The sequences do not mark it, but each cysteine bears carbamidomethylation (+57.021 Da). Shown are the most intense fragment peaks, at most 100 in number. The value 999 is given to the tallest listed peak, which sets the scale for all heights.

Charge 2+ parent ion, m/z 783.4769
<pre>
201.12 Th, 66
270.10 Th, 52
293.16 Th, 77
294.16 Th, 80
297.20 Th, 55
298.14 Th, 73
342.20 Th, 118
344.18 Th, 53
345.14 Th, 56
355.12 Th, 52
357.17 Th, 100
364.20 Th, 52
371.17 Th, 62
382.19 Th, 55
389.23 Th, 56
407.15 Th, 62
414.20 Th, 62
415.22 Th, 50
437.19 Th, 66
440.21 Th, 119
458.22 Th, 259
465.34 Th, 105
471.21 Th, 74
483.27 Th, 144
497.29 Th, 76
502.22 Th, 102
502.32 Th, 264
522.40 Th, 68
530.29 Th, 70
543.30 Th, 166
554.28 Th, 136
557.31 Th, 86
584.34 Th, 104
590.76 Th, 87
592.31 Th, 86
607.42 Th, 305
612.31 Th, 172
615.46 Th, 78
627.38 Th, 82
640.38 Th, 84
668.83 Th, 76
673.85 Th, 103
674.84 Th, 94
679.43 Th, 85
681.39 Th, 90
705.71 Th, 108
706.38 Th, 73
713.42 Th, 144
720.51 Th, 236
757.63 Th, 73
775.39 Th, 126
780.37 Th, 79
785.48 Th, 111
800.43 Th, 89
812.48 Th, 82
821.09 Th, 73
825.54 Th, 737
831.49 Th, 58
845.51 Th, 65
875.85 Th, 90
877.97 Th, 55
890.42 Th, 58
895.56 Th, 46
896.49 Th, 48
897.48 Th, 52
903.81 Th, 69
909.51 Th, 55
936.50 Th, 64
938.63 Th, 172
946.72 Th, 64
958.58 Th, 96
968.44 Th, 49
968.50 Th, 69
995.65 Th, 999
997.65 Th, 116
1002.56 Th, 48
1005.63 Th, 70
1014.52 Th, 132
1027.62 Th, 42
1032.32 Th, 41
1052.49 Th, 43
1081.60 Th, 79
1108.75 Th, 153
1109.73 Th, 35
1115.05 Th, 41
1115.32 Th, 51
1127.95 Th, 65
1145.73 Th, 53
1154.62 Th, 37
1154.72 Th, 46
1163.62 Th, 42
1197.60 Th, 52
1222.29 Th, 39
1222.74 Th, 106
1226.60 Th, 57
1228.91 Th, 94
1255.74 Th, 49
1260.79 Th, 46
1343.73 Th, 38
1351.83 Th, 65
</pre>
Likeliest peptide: LTENIGLPLILLEK
How sure: 99%
Molecular formula: C73H128N16O21; Error: -3.0 ppm; Share of listed intensity explained: 30%; Bond coverage: 8 of 13; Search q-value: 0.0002; From protein: CMT1A duplicated region transcript 4 protein homolog (Cdrt4, Q9DA64); Residues: 32-45; Taxon: Mus musculus; Order not shown by the fragments: L1-T2, P8-I10, L12-K14
Matched peaks:
995.65	y9
825.54	y7
502.32	y4
458.22	b4
938.63	y8
554.28	b5-NH3
440.21	b4-H2O
357.17	internal ENI
1351.83	y12
389.23	y3
345.14	internal TEN
344.18	b3

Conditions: This one is from Mus musculus. The sample: material: sperm from caudal epididymis; time: 8 weeks old; multiplexed genotypes: Tmem232 knockout and wild type. Digestion of the proteins employed trypsin. Tandem mass spectra were obtained on timsTOF Pro. Fragments with a clear isotope pattern were recalculated as singly charged ions.